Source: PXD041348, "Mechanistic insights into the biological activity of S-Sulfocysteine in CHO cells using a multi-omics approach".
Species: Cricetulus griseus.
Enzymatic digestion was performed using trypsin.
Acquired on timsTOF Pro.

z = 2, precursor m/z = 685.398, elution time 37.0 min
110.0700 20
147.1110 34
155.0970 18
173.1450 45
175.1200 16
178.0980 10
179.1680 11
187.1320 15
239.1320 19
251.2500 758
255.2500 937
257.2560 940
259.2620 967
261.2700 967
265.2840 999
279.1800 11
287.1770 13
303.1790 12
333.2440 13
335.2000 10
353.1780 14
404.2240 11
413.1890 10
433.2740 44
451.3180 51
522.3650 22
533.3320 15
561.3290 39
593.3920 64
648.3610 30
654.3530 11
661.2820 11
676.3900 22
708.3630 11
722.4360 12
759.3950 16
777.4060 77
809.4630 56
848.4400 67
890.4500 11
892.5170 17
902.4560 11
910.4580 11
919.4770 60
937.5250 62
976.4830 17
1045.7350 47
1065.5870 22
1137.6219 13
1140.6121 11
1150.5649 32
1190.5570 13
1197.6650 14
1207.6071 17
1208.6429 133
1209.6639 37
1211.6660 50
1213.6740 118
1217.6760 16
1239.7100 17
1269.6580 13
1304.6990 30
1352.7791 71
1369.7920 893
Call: [TMTpro]-QQSEAAK[TMTpro] (0.90)
Elemental formula: C46[13C]14H102N12[15N]4O19; Monoisotopic mass: 1368.7858 Da; Bonds covered: 6 of 6; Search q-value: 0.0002; Source protein: Ankyrin repeat and MYND domain-containing protein 2 (Ankmy2, G3HXA1); Position in protein: 367-373; Species: Cricetulus griseus; Precursor neutral mass: 1368.781 Da
Ions assigned: y1 451.3180, y3 593.3920, y4 722.4360, y5 809.4630, y6 937.5250, b1 433.2740, b2 561.3290, b3 648.3610, b4 777.4060, b5 848.4400, b6 919.4770, b4-H2O 759.3950, b6-NH3 902.4560, a2 533.3320, p-H2O²⁺ 676.3900, p 1369.7920